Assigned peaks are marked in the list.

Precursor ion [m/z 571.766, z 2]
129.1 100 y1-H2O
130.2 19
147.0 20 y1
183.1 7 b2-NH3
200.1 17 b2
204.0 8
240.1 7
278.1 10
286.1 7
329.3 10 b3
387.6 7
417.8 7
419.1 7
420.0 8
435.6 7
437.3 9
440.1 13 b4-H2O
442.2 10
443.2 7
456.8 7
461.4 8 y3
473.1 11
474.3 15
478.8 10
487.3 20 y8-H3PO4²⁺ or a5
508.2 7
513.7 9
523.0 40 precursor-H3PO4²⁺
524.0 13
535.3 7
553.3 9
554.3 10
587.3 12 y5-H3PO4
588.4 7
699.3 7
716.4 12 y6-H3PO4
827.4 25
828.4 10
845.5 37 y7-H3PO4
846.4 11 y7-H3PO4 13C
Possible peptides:
1. AKEEGS[Phospho]WKK (prob. 0.99)
Backbone bonds with an ion: 4 of 8

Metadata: Sample species: Mus musculus. Run on Orbitrap Fusion Lumos. Expect fragment mass errors of up to 0.5 m/z.